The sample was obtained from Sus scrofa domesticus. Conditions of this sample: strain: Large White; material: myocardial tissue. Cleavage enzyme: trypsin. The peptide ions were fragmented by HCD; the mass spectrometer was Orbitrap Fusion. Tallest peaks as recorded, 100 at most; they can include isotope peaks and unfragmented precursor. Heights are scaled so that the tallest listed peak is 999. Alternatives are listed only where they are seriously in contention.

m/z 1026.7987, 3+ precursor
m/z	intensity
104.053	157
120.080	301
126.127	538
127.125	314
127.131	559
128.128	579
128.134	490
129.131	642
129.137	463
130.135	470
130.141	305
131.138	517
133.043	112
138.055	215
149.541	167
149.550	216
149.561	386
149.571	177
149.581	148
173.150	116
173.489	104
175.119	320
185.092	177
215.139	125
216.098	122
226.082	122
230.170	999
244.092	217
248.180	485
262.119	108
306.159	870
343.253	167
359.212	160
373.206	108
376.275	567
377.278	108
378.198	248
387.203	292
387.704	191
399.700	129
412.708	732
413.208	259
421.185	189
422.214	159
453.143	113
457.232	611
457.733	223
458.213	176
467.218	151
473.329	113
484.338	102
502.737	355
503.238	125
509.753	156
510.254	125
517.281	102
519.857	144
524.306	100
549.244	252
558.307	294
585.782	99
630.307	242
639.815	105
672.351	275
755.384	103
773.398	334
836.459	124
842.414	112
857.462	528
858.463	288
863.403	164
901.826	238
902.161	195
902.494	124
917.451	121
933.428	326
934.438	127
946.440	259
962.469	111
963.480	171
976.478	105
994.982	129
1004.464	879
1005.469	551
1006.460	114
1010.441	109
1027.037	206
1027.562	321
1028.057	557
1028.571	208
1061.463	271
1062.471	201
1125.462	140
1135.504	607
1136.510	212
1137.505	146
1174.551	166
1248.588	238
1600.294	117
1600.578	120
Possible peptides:
  [TMT6plex]-EAQNTC[Carbamidomethyl]AMLTTFNEIDM[Oxidation]SNIQDMR 99%
Monoisotopic mass: 3077.3765 Da | Matched intensity: 52% | Neutral mass: 3077.374 Da
Annotation:
- 104.053: imm M
- 120.080: imm F
- 126.127: reporter ion
- 127.125: reporter ion
- 127.131: reporter ion
- 128.128: reporter ion
- 128.134: reporter ion
- 129.131: reporter ion
- 129.137: reporter ion
- 130.135: reporter ion
- 130.141: reporter ion
- 131.138: reporter ion
- 133.043: imm C(cam)
- 175.119: y_1
- 230.170: tag ion
- 306.159: y_2
- 359.212: b_1
- 421.185: y_3
- 549.244: y_4
- 558.307: b_3
- 672.351: b_4
- 755.384: b_5-H2O
- 773.398: b_5
- 863.403: y_7
- 933.428: b_6
- 934.438: b_6 iso1
- 946.440: y_8-CH4SO
- 1004.464: b_7
- 1005.469: prec-CH4SO+++
- 1010.441: y_8
- 1061.463: y_9-CH4SO
- 1062.471: y_9-CH4SO iso1
- 1125.462: y_9
- 1135.504: b_8
- 1136.510: b_8 iso1
- 1137.505: b_8 iso2
- 1174.551: y_10-CH4SO
- 1248.588: b_9